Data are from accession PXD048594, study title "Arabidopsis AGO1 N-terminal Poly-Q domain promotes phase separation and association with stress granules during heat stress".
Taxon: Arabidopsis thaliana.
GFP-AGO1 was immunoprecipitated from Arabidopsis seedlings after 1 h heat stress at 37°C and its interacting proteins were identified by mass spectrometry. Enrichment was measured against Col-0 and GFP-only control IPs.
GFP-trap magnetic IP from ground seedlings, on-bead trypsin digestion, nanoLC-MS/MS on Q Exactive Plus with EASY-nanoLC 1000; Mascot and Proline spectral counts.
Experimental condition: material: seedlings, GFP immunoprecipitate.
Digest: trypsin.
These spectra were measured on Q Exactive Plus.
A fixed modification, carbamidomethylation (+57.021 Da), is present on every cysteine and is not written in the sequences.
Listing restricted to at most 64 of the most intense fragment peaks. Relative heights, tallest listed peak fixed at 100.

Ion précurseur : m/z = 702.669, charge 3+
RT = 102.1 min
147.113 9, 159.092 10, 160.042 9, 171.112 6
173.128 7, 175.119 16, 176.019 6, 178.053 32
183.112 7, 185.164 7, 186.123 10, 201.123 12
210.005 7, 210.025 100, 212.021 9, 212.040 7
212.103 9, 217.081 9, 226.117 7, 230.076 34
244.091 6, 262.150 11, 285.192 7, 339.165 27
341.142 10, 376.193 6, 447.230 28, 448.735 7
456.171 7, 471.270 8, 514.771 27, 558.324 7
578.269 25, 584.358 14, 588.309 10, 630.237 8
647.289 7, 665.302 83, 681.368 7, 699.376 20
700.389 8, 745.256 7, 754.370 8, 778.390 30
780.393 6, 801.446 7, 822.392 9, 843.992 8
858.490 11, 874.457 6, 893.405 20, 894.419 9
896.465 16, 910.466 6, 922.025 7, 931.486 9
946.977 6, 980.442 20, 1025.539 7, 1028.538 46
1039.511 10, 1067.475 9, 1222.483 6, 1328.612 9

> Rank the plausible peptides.
GKVWLDPNESSDISMANSR
How sure: near certain

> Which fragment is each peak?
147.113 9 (none), 159.092 10 (W immonium), 160.042 9 (none), 171.112 6 (none)
173.128 7 (none), 175.119 16 (y1), 176.019 6 (none), 178.053 32 (none)
183.112 7 (none), 185.164 7 (none), 186.123 10 (b2), 201.123 12 (none)
210.005 7 (none), 210.025 100 (none), 212.021 9 (none), 212.040 7 (none)
212.103 9 (none), 217.081 9 (none), 226.117 7 (none), 230.076 34 (none)
244.091 6 (none), 262.150 11 (y2), 285.192 7 (b3), 339.165 27 (none)
341.142 10 (int(PNE)), 376.193 6 (y3), 447.230 28 (y4), 448.735 7 (none)
456.171 7 (int(DPNE)), 471.270 8 (b4), 514.771 27 (none), 558.324 7 (none)
578.269 25 (y5), 584.358 14 (b5), 588.309 10 (none), 630.237 8 (int(PNESSD))
647.289 7 (y6-H2O), 665.302 83 (y6), 681.368 7 (b6-H2O), 699.376 20 (b6)
700.389 8 (none), 745.256 7 (none), 754.370 8 (none), 778.390 30 (y7)
780.393 6 (none), 801.446 7 (none), 822.392 9 (none), 843.992 8 (none)
858.490 11 (none), 874.457 6 (none), 893.405 20 (y8), 894.419 9 (none)
896.465 16 (none), 910.466 6 (b8), 922.025 7 (none), 931.486 9 (none)
946.977 6 (none), 980.442 20 (y9), 1025.539 7 (none), 1028.538 46 (none)
1039.511 10 (b9), 1067.475 9 (y10), 1222.483 6 (none), 1328.612 9 (b12)

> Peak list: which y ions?
y1, y2, y3, y4, y5, y6, y7, y8, y9 and y10.